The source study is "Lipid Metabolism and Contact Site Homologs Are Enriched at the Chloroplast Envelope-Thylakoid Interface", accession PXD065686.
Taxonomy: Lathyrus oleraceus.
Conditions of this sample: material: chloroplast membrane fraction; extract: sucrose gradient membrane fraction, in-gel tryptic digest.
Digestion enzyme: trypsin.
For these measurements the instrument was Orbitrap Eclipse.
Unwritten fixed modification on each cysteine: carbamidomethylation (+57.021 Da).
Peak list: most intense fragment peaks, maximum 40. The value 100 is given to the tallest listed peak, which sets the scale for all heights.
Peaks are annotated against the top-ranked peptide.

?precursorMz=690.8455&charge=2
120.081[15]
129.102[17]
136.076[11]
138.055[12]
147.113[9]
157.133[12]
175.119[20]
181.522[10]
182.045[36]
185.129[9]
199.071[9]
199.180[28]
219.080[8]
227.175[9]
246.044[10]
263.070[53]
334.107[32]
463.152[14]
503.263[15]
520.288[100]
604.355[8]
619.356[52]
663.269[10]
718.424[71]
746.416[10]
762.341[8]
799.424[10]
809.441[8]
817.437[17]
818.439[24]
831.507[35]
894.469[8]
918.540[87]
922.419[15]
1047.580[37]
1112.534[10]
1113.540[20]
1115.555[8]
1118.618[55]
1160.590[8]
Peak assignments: 175.119: y(1); 520.288: y(4); 619.356: y(5); 718.424: y(6); 831.507: y(7); 918.540: y(8); 1047.580: y(9); 1118.618: y(10); 263.070: b(2); 334.107: b(3); 463.152: b(4); 663.269: b(6); 762.341: b(7); 503.263: y(4)-NH3; 199.071: b(2)-CH4SO; 246.044: b(2)-NH3; 219.080: M[Oxidation]A internal; 120.081: F immonium
Matches:
1. N[Deamidated]M[Oxidation]AESLVVPTFR [99%]
Calculated monoisotopic mass: 1379.6755 Da; Mass error: +0.7 ppm; Explained intensity: 68%; Bond coverage: 8 of 11; From protein: Dihydrolipoamide acetyltransferase component of pyruvate dehydrogenase complex (KIW84_065047, A0A9D5A927); Residues: 260-271; Protein's organism: Pisum sativum; Precursor neutral mass: 1379.676 Da; Order taken from the database: N1-M2, P9-F11